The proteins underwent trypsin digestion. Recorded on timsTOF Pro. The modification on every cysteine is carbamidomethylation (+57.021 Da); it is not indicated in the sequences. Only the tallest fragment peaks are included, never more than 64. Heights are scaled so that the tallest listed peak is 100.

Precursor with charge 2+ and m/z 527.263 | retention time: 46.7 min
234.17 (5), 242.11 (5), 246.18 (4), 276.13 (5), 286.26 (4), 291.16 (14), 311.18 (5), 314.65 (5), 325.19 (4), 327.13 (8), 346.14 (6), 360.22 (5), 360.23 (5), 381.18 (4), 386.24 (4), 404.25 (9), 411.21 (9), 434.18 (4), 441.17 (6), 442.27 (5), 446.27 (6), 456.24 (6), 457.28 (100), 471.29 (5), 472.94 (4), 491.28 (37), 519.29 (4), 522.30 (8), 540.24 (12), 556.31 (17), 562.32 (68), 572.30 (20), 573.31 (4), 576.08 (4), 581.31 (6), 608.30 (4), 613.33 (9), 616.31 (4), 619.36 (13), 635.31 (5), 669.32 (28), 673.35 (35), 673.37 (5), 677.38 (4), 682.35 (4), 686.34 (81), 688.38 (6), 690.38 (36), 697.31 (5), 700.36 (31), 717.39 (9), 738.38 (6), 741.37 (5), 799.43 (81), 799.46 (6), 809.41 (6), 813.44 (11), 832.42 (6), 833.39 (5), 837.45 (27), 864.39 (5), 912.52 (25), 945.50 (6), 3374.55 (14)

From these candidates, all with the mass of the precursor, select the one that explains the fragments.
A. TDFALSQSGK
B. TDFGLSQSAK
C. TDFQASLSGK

C, TDFQASLSGK.

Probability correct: 0.99
Ions assigned:
m/z 291.16: y3
m/z 404.25: y4
m/z 491.28: y5
m/z 562.32: y6
m/z 690.38: y7
m/z 837.45: y8
m/z 386.24: y4-H2O
m/z 673.35: y7-NH3
m/z 346.14: b3-H2O
Another precursor seems to contribute: GAILSGPPGTGK, 2+, precursor 527.80. Ions: b5 442.27, y6 556.31, y7 613.33, y8 700.36, y9 813.44